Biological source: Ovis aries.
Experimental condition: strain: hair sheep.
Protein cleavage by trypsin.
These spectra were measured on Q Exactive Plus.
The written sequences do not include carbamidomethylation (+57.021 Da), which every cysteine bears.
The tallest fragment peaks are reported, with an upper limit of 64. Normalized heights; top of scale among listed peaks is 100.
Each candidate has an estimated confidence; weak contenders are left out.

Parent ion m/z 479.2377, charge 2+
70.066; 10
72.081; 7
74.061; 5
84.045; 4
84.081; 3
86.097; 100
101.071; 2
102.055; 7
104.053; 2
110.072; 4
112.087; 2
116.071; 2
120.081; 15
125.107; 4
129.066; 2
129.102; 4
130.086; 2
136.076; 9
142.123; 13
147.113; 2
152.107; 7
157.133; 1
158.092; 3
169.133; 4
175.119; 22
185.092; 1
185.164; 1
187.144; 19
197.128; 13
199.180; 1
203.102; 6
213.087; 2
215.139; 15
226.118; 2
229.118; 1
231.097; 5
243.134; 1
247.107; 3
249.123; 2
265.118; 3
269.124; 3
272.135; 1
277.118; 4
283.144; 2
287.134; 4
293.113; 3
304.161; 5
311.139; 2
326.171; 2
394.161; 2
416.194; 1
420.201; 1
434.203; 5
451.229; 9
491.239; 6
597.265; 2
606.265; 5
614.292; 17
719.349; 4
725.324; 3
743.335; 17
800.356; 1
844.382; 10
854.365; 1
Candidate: LTEYFER (99%)
PTMs: none
Bond coverage: 6 of 6
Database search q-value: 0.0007
Specificity: one end was not made by the enzyme
What each peak is:
  175.119 y(1)
  304.161 y(2)
  451.229 y(3)
  614.292 y(4)
  743.335 y(5)
  844.382 y(6)
  215.139 b(2)
  158.092 y(1)-NH3
  287.134 y(2)-NH3
  434.203 y(3)-NH3
  597.265 y(4)-NH3
  725.324 y(5)-H2O
  197.128 b(2)-H2O
  326.171 b(3)-H2O
  187.144 a(2)
  203.102 internal TE-CO
  213.087 internal TE-H2O
  231.097 internal TE
  249.123 internal FE-CO
  265.118 internal EY-CO
  277.118 internal FE
  283.144 internal YF-CO
  293.113 internal EY
  311.139 internal YF
  394.161 internal TEY
  74.061 imm. T
  84.045 imm. E-H2O
  86.097 imm. L/I
  102.055 imm. E
  112.087 imm. R-NH3
  120.081 imm. F
  136.076 imm. Y